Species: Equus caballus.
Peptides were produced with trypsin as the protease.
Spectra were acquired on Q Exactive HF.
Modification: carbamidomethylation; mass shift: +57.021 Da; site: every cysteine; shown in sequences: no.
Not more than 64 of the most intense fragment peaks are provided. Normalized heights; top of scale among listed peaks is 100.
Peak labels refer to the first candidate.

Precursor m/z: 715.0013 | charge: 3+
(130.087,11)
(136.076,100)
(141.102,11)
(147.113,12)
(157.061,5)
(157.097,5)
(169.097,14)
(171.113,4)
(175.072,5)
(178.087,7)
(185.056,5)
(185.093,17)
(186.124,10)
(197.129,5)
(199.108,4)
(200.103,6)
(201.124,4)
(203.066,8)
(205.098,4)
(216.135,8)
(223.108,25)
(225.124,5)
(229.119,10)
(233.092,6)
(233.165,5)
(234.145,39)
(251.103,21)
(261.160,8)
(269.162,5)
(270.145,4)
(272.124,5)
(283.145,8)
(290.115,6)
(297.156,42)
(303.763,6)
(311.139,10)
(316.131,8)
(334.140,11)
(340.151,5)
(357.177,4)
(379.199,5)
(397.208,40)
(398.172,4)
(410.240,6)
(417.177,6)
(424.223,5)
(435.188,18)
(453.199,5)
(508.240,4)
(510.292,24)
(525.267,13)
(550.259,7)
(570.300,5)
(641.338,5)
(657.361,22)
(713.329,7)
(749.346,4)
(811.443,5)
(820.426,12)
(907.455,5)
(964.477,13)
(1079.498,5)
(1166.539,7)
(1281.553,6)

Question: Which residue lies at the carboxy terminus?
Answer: Lysine, written K.

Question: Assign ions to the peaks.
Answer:
147.113  y1
234.145  y2
397.208  y3
199.108  y3^2
510.292  y4
657.361  y5
820.426  y6
907.455  y7
964.477  y8
1079.498  y9
1166.539  y10
1281.553  y11
251.103  b2
453.199  b4
749.346  b7
130.087  y1-17
216.135  y2-18
379.199  y3-18
233.092  b2-18
334.140  b3-18
435.188  b4-18
223.108  a2
141.102  internal PA-28
169.097  internal PA
175.072  internal DS-28
185.056  internal DS-18
200.103  internal AQ
201.124  internal LD-28
203.066  internal DS
229.119  internal LD
233.165  internal FL-28
261.160  internal FL
270.145  internal TPA
283.145  internal YF-28
297.156  internal PAQ
311.139  internal YF
357.177  internal QLD
398.172  internal SYF
410.240  internal PAQL
424.223  internal YFL
525.267  internal PAQLD
136.076  imm(Y)

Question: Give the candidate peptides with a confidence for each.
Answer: YSTTPAQLDSDGSYFLYSK
Confidence: near certain

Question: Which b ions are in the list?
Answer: b2, b4 and b7.

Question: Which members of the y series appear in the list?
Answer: y1, y2, y3, y4, y5, y6, y7, y8, y9, y10 and y11.

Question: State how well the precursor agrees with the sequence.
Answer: m/z calculated: 715.0004. Resulting error: +1.3 ppm.

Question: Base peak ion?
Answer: m/z 136.076 is due to imm(Y), that is, the immonium ion of tyrosine.